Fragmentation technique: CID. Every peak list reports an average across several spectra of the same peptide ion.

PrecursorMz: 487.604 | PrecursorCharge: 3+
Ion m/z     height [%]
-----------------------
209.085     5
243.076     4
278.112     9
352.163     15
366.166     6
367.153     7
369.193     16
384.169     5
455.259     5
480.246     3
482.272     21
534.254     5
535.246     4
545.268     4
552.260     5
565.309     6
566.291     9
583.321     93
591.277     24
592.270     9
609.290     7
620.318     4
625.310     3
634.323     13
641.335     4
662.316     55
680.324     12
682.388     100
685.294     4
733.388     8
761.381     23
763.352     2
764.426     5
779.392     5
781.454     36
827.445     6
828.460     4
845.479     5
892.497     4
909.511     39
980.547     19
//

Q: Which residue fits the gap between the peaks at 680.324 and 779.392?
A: Gap 99.068: valine (V), residue mass 99.068.

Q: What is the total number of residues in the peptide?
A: It contains 15 residues.

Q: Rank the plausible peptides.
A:
  QPSAPAGAVVTLHGR (prob. 99%)

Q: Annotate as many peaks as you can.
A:
352.16: y3-NH3
367.15: b4-NH3
369.19: y3
455.26: y9^2
482.27: y4
534.25: b6-H2O
535.25: b6-NH3
565.31: y5-H2O
566.29: y5-NH3
583.32: y5
591.28: b7-H2O
592.27: b7-H2O+i
609.29: b7
662.32: b8-H2O
680.32: b8
682.39: y6
761.38: b9-H2O
764.43: y7-NH3
779.39: b9
781.45: y7
909.51: y9
980.55: y10

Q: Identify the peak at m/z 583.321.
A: The identity of the m/z 583.321 peak is y5: the last 5 residues (TLHGR), charge 1+.